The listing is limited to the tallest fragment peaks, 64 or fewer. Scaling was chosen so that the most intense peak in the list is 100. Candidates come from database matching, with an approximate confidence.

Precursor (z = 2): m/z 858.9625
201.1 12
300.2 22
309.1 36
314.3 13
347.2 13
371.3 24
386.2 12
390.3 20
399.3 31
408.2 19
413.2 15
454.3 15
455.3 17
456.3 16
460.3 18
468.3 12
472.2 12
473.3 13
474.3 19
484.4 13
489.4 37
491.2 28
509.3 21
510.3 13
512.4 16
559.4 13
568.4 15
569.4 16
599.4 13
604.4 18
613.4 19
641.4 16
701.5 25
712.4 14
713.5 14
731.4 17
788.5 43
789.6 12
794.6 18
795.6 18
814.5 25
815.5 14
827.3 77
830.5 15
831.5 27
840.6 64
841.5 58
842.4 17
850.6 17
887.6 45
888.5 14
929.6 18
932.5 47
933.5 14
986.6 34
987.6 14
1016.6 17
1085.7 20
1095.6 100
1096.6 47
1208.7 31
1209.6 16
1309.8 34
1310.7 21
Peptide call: KLENM(+15.99)VVVSPDVGSVK (99%)
Elemental formula: C74H129N19O25S
Share of listed intensity explained: 37%
Bond coverage: 9 of 15
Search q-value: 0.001
Measured neutral mass: 1715.910 Da
Stretches of unproven order: K1-E3, N4-M5, G13-K16
Matched peaks: 390.3 = y4 | 489.4 = y5 | 604.4 = y6 | 701.5 = y7 | 788.5 = y8 | 887.6 = y9 | 986.6 = y10 | 1085.7 = y11 | 371.3 = b3 | 731.4 = b6 | 830.5 = b7 | 929.6 = b8 | 1016.6 = b9 | 468.3 = b4-NH3 | 1095.6 = b10-H2O | 1309.8 = b12-H2O | 789.6 = y8 iso1 | 888.5 = y9 iso1 | 987.6 = y10 iso1 | 1096.6 = b10-H2O iso1

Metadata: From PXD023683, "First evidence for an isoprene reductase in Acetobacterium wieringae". Sample details: organism: enrichment culture (Acetobacterium wieringae and Comamonas sp.); material: cells; medium: H2/bicarbonate minimal medium; treatment: isoprene; time: 10 days. The protease used was trypsin. The mass spectrometer used was Orbitrap Fusion Lumos, with HCD as the fragmentation method. Expect fragment mass errors of up to 0.5 m/z.